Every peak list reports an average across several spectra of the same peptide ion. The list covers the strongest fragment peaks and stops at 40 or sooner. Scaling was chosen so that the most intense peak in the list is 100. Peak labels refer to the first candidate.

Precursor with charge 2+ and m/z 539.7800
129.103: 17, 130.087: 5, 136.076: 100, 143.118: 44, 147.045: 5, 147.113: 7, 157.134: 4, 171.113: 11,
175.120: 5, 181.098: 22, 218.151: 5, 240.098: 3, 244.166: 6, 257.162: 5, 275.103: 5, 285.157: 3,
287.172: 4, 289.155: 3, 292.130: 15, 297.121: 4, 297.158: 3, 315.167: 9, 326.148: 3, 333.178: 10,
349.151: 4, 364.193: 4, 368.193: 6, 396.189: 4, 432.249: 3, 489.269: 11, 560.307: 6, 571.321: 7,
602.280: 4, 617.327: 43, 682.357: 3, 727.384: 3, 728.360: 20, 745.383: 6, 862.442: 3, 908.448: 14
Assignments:
147.113,y1
218.151,y2
333.178,y3
432.249,y4
489.269,y5
560.307,y6
617.327,y7
745.383,y8
908.448,y9
171.113,b2
129.103,y1-18
130.087,y1-17
315.167,y3-18
364.193,y8-18(2+)
143.118,a2
285.157,GAGV internal
292.130,YQ internal
349.151,YQG internal
136.076,imm(Y)
Assignment: AVYQGAGVS[+27.9949]AK
Estimated probability: 0.99
Calculated monoisotopic mass: 1077.5455 Da | Explained intensity: 72% | Backbone bonds with an ion: 9 of 10 | Species: Escherichia coli

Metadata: This sample is of Escherichia coli origin. These are HCD spectra.